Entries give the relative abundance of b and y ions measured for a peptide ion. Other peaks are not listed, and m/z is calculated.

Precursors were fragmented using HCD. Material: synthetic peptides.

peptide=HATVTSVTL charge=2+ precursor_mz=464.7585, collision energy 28
132.102 32 y1
209.103 17 b2
233.150 100 y2
310.151 7 b3
332.218 1 y3
348.687 2 b7^2
399.211 33 b8^2
409.219 11 b4
510.267 13 b5
597.299 45 b6
696.367 40 b7
797.415 15 b8

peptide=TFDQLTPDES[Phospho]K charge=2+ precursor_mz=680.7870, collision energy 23
147.113 3 y1
249.123 44 b2
314.111 5 y2
364.150 22 b3
492.209 20 b4
556.729 5 y9^2
558.181 4 y4
605.293 37 b5
655.233 100 y5
706.341 38 b6
756.281 85 y6
869.365 36 y7
997.424 7 y8
1112.451 68 y9

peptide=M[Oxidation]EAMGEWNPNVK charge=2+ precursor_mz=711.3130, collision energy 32
147.113 14 y1
246.181 6 y2
277.085 73 b2
348.122 100 b3
360.224 4 y3
457.277 96 y4
479.163 5 b4
536.184 3 b5
571.320 20 y5
665.227 3 b6
757.399 24 y6
851.306 2 b7
886.442 8 y7
943.463 61 y8
965.349 2 b8
1074.504 40 y9
1145.541 27 y10
1274.583 3 y11

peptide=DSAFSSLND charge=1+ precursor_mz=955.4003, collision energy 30
203.066 16 b2
248.088 88 y2
274.103 100 b3
361.172 16 y3
421.172 92 b4
448.204 14 y4
508.204 32 b5
535.236 18 y5
595.236 28 b6
682.304 12 y6

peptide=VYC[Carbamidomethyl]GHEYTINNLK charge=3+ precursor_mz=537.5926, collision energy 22
147.113 1 y1
263.139 13 b2
373.650 2 b6^2
423.170 2 b3
488.283 3 y4
566.293 3 y9^2
594.804 10 y10^2
601.367 3 y5
674.819 100 y11^2
702.414 4 y6
756.351 58 y12^2
865.478 2 y7
994.520 1 y8

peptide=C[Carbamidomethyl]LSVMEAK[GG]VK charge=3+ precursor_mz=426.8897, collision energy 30
147.113 58 y1
246.181 41 y2
274.122 55 b2
361.154 47 b3
460.222 25 b4
488.319 92 y3
559.356 100 y4
591.263 10 b5
688.399 82 y5
819.439 19 y6

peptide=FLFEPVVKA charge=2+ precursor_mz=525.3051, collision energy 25
218.150 15 y2
257.173 2 y5^2
261.160 81 b2
317.218 5 y3
395.229 7 y7^2
408.228 9 b3
451.771 5 y8^2
513.340 39 y5
537.271 7 b4
642.382 14 y6
733.392 2 b6
789.451 100 y7
832.460 4 b7
902.535 7 y8

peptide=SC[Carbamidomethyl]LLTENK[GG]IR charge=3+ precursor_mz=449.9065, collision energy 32
175.119 98 y1
248.070 81 b2
288.203 100 y2
361.154 52 b3
437.741 22 y6^2
494.283 7 y7^2
530.341 47 y3
644.384 89 y4
773.426 69 y5
874.474 96 y6
987.558 27 y7

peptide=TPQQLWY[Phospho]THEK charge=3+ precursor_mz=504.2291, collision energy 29
147.113 20 y1
199.108 14 b2
257.635 14 y4^2
276.155 11 y2
327.166 8 b3
379.149 14 y5^2
413.214 20 y3
455.225 34 b4
472.189 22 y6^2
514.262 43 y4
528.731 12 y7^2
568.309 27 b5
592.760 3 y8^2
705.316 35 y10^2
757.292 100 y5
943.371 51 y6
1056.455 11 y7

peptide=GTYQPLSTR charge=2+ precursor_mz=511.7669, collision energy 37
159.076 5 b2
175.119 29 y1
276.167 2 y2
287.171 3 y5^2
322.140 2 b3
363.199 9 y3
476.283 4 y4
573.336 100 y5
701.394 13 y6
864.457 8 y7

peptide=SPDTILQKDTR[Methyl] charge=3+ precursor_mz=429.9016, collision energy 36
185.092 12 b2
189.135 15 y1
267.156 2 y4^2
290.182 100 y2
300.119 3 b3
387.727 9 y6^2
401.167 3 b4
405.209 26 y3
444.269 5 y7^2
494.793 4 y8^2
514.251 1 b5
533.304 26 y4
552.306 8 y9^2
661.363 30 y5
774.447 34 y6
887.531 6 y7
988.579 2 y8
1103.605 1 y9

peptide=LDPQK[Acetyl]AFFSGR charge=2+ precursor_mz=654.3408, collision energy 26
229.118 2 b2
319.172 2 y3
466.241 3 y4
491.759 1 y8^2
540.285 100 y9^2
597.799 3 y10^2
613.309 4 y5
624.335 2 b5
684.346 7 y6
695.372 1 b6
854.452 7 y7
982.510 2 y8
1079.563 5 y9

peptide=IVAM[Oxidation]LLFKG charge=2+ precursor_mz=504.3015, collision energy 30
204.134 18 y2
213.160 44 b2
284.197 7 b3
351.203 17 y3
362.707 2 y6^2
398.225 6 y7^2
431.232 7 b4
447.760 5 y8^2
464.287 10 y4
544.316 10 b5
577.371 14 y5
657.400 3 b6
724.406 11 y6
795.443 100 y7
894.512 27 y8

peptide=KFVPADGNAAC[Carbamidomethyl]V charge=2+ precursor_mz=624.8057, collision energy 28
118.086 8 y1
276.171 4 b2
278.117 100 y2
349.154 9 y3
375.239 69 b3
415.214 4 b8^2
420.191 1 y4
450.732 26 b9^2
486.251 13 b10^2
543.329 4 b5
566.266 10 b11^2
591.255 1 y6
658.356 6 b6
706.282 1 y7
715.377 3 b7
777.320 1 y8
829.420 10 b8
874.372 52 y9
900.457 22 b9
971.495 77 b10
973.441 2 y10
1131.525 8 b11